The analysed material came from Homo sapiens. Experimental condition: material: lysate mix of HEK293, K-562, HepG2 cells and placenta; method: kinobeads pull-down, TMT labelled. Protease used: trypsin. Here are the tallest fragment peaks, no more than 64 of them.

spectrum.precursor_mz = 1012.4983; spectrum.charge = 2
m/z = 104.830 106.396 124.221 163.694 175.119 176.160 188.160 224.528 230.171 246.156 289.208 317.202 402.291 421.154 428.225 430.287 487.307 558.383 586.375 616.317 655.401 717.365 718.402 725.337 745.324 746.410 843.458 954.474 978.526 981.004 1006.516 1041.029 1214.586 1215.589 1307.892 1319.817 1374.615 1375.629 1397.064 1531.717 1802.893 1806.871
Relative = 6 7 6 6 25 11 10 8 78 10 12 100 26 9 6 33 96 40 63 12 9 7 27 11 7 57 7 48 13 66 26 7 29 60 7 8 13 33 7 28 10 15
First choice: [+229.1629]-SLGVC[+57.0215]PYP[+15.9949]GMTNQQAR, probability 0.50 / [+229.1629]-SLGVC[+57.0215]PYPGM[+15.9949]TNQQAR, probability 0.50
Source protein: Tyrosine-protein kinase Fer (FER, P16591)
Protein positions: 755-770
Organism: Homo sapiens
Precursor neutral mass: 2022.982 Da
Identified fragments, taking the likeliest candidate: 175.119 y1 | 246.156 y2 | 616.317 y5 | 717.365 y6 | 317.202 b1 | 430.287 b2 | 487.307 b3 | 586.375 b4 | 746.410 b5 | 843.458 b6 | 1006.516 b7 | 289.208 a1 | 402.291 a2 | 558.383 a4 | 978.526 a7 | 421.154 int C[+57.0215]PY | 230.171 tag ion